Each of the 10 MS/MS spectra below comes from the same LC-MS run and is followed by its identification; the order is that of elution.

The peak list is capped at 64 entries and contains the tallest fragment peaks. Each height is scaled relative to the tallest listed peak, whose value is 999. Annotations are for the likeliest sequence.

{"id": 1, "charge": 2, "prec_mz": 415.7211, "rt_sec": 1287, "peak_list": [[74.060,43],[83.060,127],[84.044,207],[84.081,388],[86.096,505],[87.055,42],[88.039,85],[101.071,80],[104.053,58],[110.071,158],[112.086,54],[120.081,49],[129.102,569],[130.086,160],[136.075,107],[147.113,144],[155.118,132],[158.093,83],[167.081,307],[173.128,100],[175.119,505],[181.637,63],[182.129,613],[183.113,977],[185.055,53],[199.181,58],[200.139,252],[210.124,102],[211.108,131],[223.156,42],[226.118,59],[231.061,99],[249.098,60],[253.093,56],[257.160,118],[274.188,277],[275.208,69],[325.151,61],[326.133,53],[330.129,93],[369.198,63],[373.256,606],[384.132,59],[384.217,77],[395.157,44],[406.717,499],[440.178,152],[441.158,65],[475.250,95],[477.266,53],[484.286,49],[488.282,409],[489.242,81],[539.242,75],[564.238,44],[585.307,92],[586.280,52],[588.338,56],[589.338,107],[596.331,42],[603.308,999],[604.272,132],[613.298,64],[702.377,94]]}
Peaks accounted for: 84.044 -> immonium Q-17, 88.039 -> immonium D, 101.071 -> a1, 112.086 -> immonium R-17, 158.093 -> y1-17, 175.119 -> y1, 200.139 -> a2, 210.124 -> b2-18, 211.108 -> b2-17, 231.061 -> int(DD), 257.160 -> y2-17, 274.188 -> y2, 325.151 -> b3-18, 326.133 -> b3-17, 330.129 -> int(VDD), 373.256 -> y3, 406.717 -> precursor-18(2+), 440.178 -> b4-18, 441.158 -> b4-17, 488.282 -> y4, 539.242 -> b5-18, 586.280 -> y5-17, 603.308 -> y5, 702.377 -> y6
Best hit: QVDDVVR
Probability: 0.99
Share of listed intensity explained: 46%
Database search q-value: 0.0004

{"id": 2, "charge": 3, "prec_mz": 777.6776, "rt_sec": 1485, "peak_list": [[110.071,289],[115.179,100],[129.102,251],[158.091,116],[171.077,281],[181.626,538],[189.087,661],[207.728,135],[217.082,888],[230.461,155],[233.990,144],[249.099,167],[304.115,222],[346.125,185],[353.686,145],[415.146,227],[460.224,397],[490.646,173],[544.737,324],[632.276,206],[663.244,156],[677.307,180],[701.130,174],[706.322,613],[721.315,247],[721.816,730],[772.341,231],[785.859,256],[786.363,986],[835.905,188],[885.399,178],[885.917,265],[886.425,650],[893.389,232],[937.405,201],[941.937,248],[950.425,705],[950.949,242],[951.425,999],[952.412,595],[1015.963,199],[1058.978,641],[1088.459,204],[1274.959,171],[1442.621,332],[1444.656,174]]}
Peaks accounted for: 110.071 -> immonium H, 158.091 -> y1-17, 189.087 -> a2, 217.082 -> b2, 304.115 -> b3, 346.125 -> int(ESE), 415.146 -> b4-18, 460.224 -> y5, 632.276 -> y7, 663.244 -> b6, 721.315 -> y15(2+), 893.389 -> y10
Best hit: SESEETVKPEQHGGGFGDNGGGR
Probability: 0.90
Share of listed intensity explained: 25%
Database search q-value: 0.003

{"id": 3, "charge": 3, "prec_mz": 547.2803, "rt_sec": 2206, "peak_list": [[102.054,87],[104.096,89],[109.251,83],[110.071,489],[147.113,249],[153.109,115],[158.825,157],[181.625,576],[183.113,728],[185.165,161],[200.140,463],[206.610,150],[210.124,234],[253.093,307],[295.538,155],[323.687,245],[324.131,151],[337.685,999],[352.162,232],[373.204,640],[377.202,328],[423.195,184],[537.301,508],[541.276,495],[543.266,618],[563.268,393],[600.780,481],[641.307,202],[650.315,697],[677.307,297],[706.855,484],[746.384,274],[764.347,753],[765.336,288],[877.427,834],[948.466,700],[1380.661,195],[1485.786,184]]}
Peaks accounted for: 102.054 -> immonium E, 110.071 -> immonium H, 147.113 -> y1, 200.140 -> a2, 210.124 -> b2-18, 253.093 -> int(DH), 324.131 -> int(DHA), 337.685 -> b6-18(2+), 352.162 -> int(VDH), 373.204 -> b7-18(2+), 377.202 -> y3, 537.301 -> b5-18, 541.276 -> precursor-18(3+), 543.266 -> y10(2+), 563.268 -> y5, 600.780 -> y11(2+), 641.307 -> y12-18(2+), 650.315 -> y12(2+), 677.307 -> y6, 706.855 -> y13(2+), 746.384 -> b7-17, 764.347 -> y7, 877.427 -> y8, 948.466 -> y9
Best hit: QVIVDHALSNGETEK
Probability: 0.99
Share of listed intensity explained: 77%
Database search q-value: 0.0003

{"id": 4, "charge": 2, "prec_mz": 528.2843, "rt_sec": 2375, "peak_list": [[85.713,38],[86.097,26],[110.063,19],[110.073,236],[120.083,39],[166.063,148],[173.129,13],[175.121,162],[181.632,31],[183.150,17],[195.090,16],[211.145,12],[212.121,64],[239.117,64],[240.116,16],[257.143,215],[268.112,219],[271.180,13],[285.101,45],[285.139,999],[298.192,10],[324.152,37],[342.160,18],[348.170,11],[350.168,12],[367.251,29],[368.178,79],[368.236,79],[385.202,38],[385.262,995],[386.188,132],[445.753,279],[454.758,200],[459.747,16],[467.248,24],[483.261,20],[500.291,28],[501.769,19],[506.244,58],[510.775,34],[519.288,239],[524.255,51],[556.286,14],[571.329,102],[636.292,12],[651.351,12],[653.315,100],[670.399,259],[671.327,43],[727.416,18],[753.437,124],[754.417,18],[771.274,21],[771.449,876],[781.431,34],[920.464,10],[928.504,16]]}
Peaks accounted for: 86.097 -> immonium L/I, 110.073 -> immonium H, 120.083 -> immonium F, 175.121 -> y1, 211.145 -> int(PL), 239.117 -> int(HT), 257.143 -> a2, 271.180 -> y2-17, 285.139 -> b2, 367.251 -> y3-18, 368.178 -> b3-18, 368.236 -> y3-17, 385.262 -> y3, 386.188 -> b3, 445.753 -> y8-18(2+), 454.758 -> y8(2+), 467.248 -> b4-18, 483.261 -> y4-17, 500.291 -> y4, 519.288 -> precursor-18(2+), 571.329 -> y5, 653.315 -> b6-18, 670.399 -> y6, 671.327 -> b6, 753.437 -> y7-18, 754.417 -> y7-17, 771.449 -> y7
Best hit: FHTVADPLR
Probability: 0.99
Share of listed intensity explained: 83%
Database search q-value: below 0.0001

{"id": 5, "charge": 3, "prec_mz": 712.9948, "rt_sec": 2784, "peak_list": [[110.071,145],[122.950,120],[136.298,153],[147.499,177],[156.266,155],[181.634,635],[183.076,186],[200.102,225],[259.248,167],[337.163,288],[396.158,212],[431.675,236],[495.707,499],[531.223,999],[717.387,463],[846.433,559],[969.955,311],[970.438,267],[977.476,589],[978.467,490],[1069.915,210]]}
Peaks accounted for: 110.071 -> immonium H, 183.076 -> b2-17, 200.102 -> b2, 337.163 -> b3, 495.707 -> b9(2+), 531.223 -> b10(2+), 717.387 -> y6, 846.433 -> y7, 977.476 -> y8
Best hit: AQHESQHGDAVMESIVNER
Probability: 0.90
Share of listed intensity explained: 56%
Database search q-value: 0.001

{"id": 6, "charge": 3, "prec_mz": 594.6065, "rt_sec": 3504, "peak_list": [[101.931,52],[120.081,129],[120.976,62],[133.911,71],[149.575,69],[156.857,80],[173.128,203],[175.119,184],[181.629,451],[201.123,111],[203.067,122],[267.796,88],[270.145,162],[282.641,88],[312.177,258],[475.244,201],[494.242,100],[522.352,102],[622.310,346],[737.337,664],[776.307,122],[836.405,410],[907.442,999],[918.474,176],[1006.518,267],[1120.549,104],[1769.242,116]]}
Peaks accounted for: 120.081 -> immonium F, 173.128 -> a2, 175.119 -> y1, 201.123 -> b2, 203.067 -> int(SD), 312.177 -> y2, 475.244 -> y3, 622.310 -> y4, 737.337 -> y5, 776.307 -> b8, 836.405 -> y6, 907.442 -> y7, 1006.518 -> y8, 1120.549 -> y9
Best hit: ISDSSDGNVAVDFYHR
Probability: 0.99
Share of listed intensity explained: 72%
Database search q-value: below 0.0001

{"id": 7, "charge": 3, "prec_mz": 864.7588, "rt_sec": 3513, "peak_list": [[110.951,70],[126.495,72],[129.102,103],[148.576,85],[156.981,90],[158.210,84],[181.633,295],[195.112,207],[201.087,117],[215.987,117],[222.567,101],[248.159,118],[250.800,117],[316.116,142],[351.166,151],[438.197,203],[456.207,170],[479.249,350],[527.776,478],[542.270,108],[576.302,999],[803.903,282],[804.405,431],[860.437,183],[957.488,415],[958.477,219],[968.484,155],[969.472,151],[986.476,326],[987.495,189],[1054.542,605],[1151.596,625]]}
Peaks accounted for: 129.102 -> y1-18, 195.112 -> int(PP), 201.087 -> b2, 248.159 -> y2, 316.116 -> b3, 456.207 -> int(PPSSS), 479.249 -> y9(2+), 527.776 -> y10(2+), 542.270 -> b10(2+), 576.302 -> y11(2+), 803.903 -> y16(2+), 804.405 -> y16(2+) M+1, 860.437 -> y8, 957.488 -> y9, 986.476 -> b9, 1054.542 -> y10, 1151.596 -> y11
Best hit: AEDIDKNISPPSSSPPPPSAEEVTK
Probability: 0.90
Share of listed intensity explained: 73%
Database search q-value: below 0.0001

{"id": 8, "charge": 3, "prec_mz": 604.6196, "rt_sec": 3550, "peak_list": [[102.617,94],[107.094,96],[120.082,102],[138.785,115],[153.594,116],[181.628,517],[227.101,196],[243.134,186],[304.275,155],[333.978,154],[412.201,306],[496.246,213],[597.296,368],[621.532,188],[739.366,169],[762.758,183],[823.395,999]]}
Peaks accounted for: 227.101 -> int(PE), 243.134 -> b2, 412.201 -> y7(2+), 496.246 -> y4, 597.296 -> y5, 739.366 -> b7-18, 823.395 -> y7
Best hit: IEVQTEGMTPETGTYR
Probability: 0.90
Share of listed intensity explained: 59%
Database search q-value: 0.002

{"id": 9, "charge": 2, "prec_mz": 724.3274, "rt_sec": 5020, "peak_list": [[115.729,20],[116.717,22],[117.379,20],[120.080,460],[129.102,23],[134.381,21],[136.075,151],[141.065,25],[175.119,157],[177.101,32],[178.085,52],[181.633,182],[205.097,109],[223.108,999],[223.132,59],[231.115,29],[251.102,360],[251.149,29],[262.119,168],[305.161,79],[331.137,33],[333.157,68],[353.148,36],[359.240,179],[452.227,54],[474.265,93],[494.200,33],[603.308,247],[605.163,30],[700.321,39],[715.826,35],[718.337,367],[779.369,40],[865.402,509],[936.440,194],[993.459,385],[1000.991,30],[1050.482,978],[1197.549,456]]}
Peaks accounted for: 120.080 -> immonium F, 136.075 -> immonium Y, 175.119 -> y1, 177.101 -> int(FG-28), 205.097 -> int(FG), 223.108 -> a2, 251.102 -> b2, 262.119 -> int(FGG), 333.157 -> int(FGGA), 359.240 -> y3, 474.265 -> y4, 494.200 -> b5-18, 603.308 -> y5, 700.321 -> y6-18, 718.337 -> y6, 865.402 -> y7, 936.440 -> y8, 993.459 -> y9, 1050.482 -> y10, 1197.549 -> y11
Best hit: SYFGGAFDEDAIR
Probability: 0.99
Share of listed intensity explained: 88%
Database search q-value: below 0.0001

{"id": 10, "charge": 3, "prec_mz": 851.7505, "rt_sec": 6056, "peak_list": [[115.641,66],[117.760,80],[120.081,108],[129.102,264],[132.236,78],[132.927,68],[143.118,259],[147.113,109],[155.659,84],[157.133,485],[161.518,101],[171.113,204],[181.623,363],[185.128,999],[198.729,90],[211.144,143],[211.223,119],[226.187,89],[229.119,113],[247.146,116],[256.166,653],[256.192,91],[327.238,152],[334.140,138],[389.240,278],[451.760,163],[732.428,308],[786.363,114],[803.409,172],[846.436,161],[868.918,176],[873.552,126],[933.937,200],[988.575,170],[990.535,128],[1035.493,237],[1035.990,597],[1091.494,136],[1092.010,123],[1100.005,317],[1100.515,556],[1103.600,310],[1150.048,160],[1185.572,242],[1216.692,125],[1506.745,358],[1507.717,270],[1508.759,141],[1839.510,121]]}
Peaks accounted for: 120.081 -> immonium F, 129.102 -> y1-18, 143.118 -> int(AV-28), 147.113 -> y1, 157.133 -> a2, 171.113 -> int(AV), 185.128 -> b2, 229.119 -> int(VE), 247.146 -> int(FV), 256.166 -> b3, 334.140 -> int(EGF), 389.240 -> y3, 732.428 -> y6, 803.409 -> y14(2+), 868.918 -> y15(2+), 1035.493 -> y18(2+), 1091.494 -> y19-17(2+), 1100.005 -> y19(2+), 1100.515 -> y19(2+) M+1, 1506.745 -> y13
Best hit: LAAVEGFEMVSGDEKEEPFVLEK
Probability: 0.90
Share of listed intensity explained: 56%
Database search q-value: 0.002

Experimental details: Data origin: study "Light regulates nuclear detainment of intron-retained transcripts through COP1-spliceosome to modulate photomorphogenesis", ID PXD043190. The sample derives from Arabidopsis thaliana. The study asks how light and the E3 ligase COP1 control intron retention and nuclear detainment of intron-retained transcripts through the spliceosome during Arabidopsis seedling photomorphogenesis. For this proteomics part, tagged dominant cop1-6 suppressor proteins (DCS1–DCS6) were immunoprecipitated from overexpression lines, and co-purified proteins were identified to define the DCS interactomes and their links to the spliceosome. Conditions of this sample: genotype: DCS2 overexpression (YFP tag); treatment: immunoprecipitation bait DCS2 (YFP tag). Digestion of the proteins employed trypsin. Fragmentation was carried out by HCD, with Orbitrap Fusion as the instrument.